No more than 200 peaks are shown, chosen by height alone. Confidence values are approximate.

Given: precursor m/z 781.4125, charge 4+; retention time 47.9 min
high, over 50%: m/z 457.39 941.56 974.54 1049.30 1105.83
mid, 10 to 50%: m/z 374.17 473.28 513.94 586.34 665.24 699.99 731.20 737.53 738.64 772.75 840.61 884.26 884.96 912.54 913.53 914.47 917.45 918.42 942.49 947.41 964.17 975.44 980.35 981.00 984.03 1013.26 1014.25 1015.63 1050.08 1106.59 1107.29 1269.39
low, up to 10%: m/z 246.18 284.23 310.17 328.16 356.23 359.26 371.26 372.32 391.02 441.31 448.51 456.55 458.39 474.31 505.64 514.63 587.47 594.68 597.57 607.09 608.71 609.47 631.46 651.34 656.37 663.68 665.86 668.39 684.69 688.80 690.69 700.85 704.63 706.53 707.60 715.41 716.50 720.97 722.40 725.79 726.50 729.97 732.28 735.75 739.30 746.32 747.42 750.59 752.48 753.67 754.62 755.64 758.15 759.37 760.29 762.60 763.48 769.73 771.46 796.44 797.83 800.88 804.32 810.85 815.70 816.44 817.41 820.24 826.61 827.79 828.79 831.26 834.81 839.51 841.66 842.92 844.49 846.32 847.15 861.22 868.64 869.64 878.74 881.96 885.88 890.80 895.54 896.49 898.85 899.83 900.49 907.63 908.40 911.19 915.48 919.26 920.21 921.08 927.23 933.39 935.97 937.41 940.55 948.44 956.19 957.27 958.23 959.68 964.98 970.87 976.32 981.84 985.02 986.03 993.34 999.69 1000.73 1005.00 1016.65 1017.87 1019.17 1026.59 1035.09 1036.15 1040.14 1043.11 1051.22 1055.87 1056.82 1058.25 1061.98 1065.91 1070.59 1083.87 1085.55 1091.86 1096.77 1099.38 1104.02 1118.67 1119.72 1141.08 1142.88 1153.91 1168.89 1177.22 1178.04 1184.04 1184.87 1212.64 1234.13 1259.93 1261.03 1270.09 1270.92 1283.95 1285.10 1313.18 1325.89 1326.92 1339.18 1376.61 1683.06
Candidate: ALVSPEEIMEIIDEIREELPTELVQAR
Certainty: 99%
Formula: C136H228N34O47S | Monoisotopic mass: 3121.6217 Da | Cleavages seen: 12 of 26 | Taxon: Eubacterium limosum
Peak identities:
374.17,y3
473.28,y4
586.34,y5
715.41,y6
816.44,y7
913.53,y8
457.39,y8^2
1026.59,y9
513.94,y9^2
956.19,y16^2
947.41,y24^3
980.35,y25^3
284.23,b3
371.26,b4
726.50,b7
1212.64,b11
1049.30,b18^2
1105.83,b19^2
1269.39,b22^2
895.54,y8-H2O
474.31,y4+i
587.47,y5+i
716.50,y6+i
817.41,y7+i
914.47,y8+i

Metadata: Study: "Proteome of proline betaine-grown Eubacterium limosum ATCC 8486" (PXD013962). The sample comes from Eubacterium limosum. Sample conditions: strain: ATCC 8486; material: cells; medium: defined medium with 50 mM proline betaine; treatment: growth substrate proline betaine. Enzymatic digestion was performed using trypsin. Note that the instrument was Orbitrap Fusion. MS2 resolution: low (0.5 m/z tolerance).